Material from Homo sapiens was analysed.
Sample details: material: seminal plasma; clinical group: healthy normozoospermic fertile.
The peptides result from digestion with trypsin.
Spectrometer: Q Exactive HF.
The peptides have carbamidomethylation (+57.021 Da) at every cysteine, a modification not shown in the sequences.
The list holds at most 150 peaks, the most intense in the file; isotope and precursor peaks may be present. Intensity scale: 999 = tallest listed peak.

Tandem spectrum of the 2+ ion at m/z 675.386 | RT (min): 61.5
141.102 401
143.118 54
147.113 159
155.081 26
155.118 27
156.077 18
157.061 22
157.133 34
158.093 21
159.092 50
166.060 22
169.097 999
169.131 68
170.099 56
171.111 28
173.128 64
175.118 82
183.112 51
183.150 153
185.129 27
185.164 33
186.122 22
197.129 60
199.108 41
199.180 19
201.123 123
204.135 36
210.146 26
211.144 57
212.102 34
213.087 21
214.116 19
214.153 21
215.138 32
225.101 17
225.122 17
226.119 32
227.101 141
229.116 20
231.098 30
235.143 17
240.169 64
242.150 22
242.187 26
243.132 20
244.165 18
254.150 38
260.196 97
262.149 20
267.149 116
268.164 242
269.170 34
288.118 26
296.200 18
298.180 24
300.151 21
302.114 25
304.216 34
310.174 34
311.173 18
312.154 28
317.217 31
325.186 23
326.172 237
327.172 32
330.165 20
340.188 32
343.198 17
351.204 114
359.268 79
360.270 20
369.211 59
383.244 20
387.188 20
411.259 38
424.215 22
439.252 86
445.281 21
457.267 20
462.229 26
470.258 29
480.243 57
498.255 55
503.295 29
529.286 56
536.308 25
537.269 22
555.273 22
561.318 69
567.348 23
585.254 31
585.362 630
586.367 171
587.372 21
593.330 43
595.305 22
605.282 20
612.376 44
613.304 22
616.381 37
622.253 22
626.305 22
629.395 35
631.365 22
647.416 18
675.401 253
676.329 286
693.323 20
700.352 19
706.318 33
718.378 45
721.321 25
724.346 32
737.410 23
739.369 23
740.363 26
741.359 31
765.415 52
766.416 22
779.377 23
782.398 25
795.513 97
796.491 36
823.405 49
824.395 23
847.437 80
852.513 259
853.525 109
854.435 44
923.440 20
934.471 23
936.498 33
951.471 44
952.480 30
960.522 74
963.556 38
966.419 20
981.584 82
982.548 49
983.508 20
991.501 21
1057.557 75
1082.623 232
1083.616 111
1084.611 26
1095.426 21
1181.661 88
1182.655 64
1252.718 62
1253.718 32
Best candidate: PAVTEGPIPEVLK (0.99)
Modifications: none; Formula: C62H104N14O19; Calculated monoisotopic mass: 1348.7602 Da; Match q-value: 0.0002; Protein match: Cathepsin D (CTSD, P07339); Location: 60-72; Observed mass: 1348.757 Da; Cleavage: one end was not made by the enzyme; Residues the ladder does not order: P7-I8, P9-E10
Ions assigned:
* 141.10 = a2
* 143.12 = internal-AV-CO
* 147.11 = y1
* 155.08 = internal-GP
* 169.10 = b2
* 170.10 = b2 iso1
* 171.11 = internal-AV
* 173.13 = internal-VT-CO
* 183.11 = internal-VT-H2O
* 183.15 = internal-PI-CO
* 199.11 = internal-PE-CO
* 201.12 = internal-VT
* 211.14 = internal-PI
* 213.09 = internal-TE-H2O
* 227.10 = internal-PE
* 229.12 = internal-EV
* 231.10 = internal-TE
* 240.17 = a3
* 242.19 = y2-H2O
* 260.20 = y2
* 268.16 = b3
* 269.17 = b3 iso1
* 288.12 = internal-TEG
* 312.15 = internal-VTE-H2O
* 326.17 = internal-PEV
* 327.17 = internal-PEV iso1
* 330.17 = internal-VTE
* 340.19 = internal-IPE
* 351.20 = b4-H2O
* 359.27 = y3
* 360.27 = y3 iso1
* 369.21 = b4
* 387.19 = internal-VTEG
* 439.25 = internal-IPEV
* 470.26 = a5
* 480.24 = b5-H2O
* 498.26 = b5
* 536.31 = internal-PIPEV
* 537.27 = b6-H2O
* 555.27 = b6
* 567.35 = y5-H2O
* 585.36 = y5
* 586.37 = y5 iso1
* 587.37 = y5 iso2
* 765.42 = b8
* 766.42 = b8 iso1
* 795.51 = y7
* 852.51 = y8
* 853.53 = y8 iso1
* 963.56 = y9-H2O
* 991.50 = b10
* 1082.62 = y10
* 1181.66 = y11
* 1182.66 = y11 iso1
* 1252.72 = y12
* 1253.72 = y12 iso1